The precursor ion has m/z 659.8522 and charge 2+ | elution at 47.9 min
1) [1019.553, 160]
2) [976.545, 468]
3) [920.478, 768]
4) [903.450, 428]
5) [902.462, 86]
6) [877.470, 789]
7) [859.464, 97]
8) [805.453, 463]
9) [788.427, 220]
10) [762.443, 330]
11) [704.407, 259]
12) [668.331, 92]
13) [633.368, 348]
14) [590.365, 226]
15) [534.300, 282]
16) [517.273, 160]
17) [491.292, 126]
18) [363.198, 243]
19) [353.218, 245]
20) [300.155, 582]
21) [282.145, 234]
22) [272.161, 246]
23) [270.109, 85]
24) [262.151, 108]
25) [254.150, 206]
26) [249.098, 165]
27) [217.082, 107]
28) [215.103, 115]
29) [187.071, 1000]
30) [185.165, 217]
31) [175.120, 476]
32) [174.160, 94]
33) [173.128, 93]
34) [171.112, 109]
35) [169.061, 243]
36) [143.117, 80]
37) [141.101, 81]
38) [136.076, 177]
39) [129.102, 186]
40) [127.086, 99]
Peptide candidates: {"EGLVDTAVK(carb)TSR": 0.90}
Molecular formula: C54H95N17O21
Calculated mass: 1317.6888 Da
Intensity explained: 65%
Bond coverage: 10 of 11
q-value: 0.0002
Organism: Salpingoeca rosetta
Neutral mass: 1317.690 Da
Identified fragments: 175.120 is y1, 262.151 is y2, 363.198 is y3, 534.300 is y4, 633.368 is y5, 704.407 is y6, 805.453 is y7, 920.478 is y8, 1019.553 is y9, 187.071 is b2, 300.155 is b3, 517.273 is y4-NH3, 788.427 is y7-NH3, 902.462 is y8-H2O, 903.450 is y8-NH3, 169.061 is b2-H2O, 282.145 is b3-H2O, 668.331 is b7-H2O, 272.161 is a3, 143.117 is internal GL-CO, 171.112 is internal GL, 215.103 is internal VD, 217.082 is internal DT

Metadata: Peptides were produced with trypsin as the protease.